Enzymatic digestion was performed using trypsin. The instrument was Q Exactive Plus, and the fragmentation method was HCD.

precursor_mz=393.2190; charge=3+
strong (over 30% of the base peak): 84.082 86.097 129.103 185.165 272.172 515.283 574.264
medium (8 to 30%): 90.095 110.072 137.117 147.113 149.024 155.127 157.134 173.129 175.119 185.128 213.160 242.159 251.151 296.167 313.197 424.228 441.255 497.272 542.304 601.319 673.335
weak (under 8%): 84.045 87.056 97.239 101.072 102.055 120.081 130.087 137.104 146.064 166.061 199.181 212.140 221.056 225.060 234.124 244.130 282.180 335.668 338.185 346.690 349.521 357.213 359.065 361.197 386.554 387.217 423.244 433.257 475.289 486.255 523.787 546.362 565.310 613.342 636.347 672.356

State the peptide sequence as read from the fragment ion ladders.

Taking the precursor at m/z 393.2190 with its charge of 3+, we get a neutral mass of 1176.635 Da.

y ions: C-terminus first, starting mass water plus a proton (19.018):
y1 155.127: +136.109 = K(+8.01)
y2 242.159: +87.032 = S
y3 313.197: +71.038 = A
y4 441.255: +128.058 = Q
y5 542.304: +101.049 = T
y6 613.342: +71.038 = A
Delta (MH+ - last y): 564.30 = unidentified residues

Reading the b ions from the N-terminus, with a proton (1.007) as the start:
b2 251.151: +250.144 = maybe H + L/I; order not shown
b3 338.185: +87.034 = S
b5 565.310: +227.125 = maybe A + R, or L/I + N, or Q + V; order not shown
b6 636.347: +71.037 = A

These singly charged ions give only part of the sequence: [250.144]S[227.125]ATQASK(+8.01).

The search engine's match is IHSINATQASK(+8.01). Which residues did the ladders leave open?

250.144 Da is IH, whose residues add up to 250.143.
227.125 Da is IN, whose residues add up to 227.127.
The peptide's calculated mass is 1176.634 Da.

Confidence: very high
Interpreted peaks:
84.045  imm(Q-NH3)
86.097  imm(L/I)
87.056  imm(N)
101.072  imm(Q)
110.072  imm(H)
137.117  y1-H2O
155.127  y1
242.159  y2
251.151  b2
296.167  y3-NH3
313.197  y3
338.185  b3
387.217  precursor-H2O+++
423.244  y4-H2O
424.228  y4-NH3
433.257  b4-H2O
441.255  y4
542.304  y5
565.310  b5
613.342  y6
636.347  b6